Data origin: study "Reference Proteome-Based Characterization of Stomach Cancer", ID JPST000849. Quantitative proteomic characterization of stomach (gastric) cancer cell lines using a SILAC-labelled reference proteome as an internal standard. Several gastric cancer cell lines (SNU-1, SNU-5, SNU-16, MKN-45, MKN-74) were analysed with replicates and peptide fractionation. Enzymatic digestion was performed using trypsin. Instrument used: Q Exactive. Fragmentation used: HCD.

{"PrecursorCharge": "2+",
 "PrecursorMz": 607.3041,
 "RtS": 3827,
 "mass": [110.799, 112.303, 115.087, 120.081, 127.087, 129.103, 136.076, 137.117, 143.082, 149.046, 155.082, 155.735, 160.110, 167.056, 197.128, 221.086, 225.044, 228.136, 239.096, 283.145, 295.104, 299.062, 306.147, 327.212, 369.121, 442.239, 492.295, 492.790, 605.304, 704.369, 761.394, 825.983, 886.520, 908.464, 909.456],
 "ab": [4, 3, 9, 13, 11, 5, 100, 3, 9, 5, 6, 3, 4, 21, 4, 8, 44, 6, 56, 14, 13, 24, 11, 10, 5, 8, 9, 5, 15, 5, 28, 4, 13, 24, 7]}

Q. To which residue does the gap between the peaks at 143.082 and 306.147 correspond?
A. For a gap of 163.065, the match is tyrosine (Y), with residue mass 163.063.

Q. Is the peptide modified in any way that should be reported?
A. Yes, the following: a heavy SILAC label on K11.

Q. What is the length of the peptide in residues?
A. Residues: 11.

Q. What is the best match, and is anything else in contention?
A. AAYFGVYDTAK[Label:13C(6)15N(2)], probability 0.99

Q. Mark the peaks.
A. a2 at 115.087 | Imm-F at 120.081 | Imm-Y at 136.076 | y1-H2O at 137.117 | b2 at 143.082 | b3 at 306.147 | y3 at 327.212 | y4 at 442.239 | y5 at 605.304 | y6 at 704.369 | y7 at 761.394 | y8 at 908.464

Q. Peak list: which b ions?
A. b2 and b3.

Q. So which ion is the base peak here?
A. The peak at m/z 136.076 belongs to Imm-Y, i.e. the immonium ion of tyrosine.

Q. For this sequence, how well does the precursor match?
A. Compared with the calculated m/z (607.3026), the error amounts to +2.5 ppm.

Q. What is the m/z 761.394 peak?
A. At m/z 761.394: y7, corresponding to the last 7 residues (GVYDTAK), charge 1+.